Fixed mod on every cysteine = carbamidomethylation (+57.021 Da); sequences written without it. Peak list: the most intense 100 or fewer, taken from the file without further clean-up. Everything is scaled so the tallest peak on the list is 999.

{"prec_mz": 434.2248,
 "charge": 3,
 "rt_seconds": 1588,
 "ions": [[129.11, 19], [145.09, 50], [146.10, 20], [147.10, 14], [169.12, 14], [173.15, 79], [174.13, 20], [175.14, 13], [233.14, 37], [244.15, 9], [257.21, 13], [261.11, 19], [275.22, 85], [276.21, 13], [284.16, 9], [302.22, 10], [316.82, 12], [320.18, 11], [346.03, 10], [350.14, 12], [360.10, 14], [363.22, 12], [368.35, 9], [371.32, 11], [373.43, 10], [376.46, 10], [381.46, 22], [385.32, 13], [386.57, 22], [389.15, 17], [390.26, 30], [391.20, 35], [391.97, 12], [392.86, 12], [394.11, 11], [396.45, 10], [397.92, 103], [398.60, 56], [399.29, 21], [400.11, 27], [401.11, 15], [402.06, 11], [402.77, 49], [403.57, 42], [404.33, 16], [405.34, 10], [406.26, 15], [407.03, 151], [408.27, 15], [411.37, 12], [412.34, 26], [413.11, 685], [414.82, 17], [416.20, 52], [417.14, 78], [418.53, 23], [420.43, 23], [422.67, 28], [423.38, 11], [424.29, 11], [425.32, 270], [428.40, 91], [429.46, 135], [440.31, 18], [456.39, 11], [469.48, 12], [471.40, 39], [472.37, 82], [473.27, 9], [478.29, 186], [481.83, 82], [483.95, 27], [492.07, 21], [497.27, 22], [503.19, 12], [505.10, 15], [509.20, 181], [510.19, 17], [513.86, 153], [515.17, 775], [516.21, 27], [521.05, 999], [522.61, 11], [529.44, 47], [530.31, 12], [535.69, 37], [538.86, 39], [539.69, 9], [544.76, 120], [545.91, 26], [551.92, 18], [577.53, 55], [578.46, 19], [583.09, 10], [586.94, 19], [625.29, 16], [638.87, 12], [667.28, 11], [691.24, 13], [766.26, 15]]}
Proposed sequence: M[+15.9949]LVHLGEDDKK
Estimated probability: 0.99
Also possible: none found
Modifications: oxidation on M1 | Chemical formula: C55H93N15O19S | Precursor error: +2.5 ppm | Protein: Type I restriction enzyme EcoKI methylase subunit (hsdM, P08957) | Protein positions: 74-84 | Species: Escherichia coli | Neutral mass: 1299.653 Da
Peak labels:
| m/z | ion |
|---|---|
| 521.05 | y9²⁺ |
| 513.86 | b9²⁺ |
| 428.40 | parent-H2O³⁺ |
| 275.22 | y2 |
| 402.77 | y7²⁺ |
| 471.40 | y8²⁺ |
| 233.14 | a2 |
| 390.26 | y3 |
| 497.27 | b4 |

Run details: organism=Escherichia coli. Sample conditions: method: C18 nanoLC, Orbitrap Fusion Lumos, positive mode, DDA CID. Digestion enzyme: trypsin. Precursors were fragmented using CID. Fragments were measured at unit resolution, so match them within 0.5 m/z.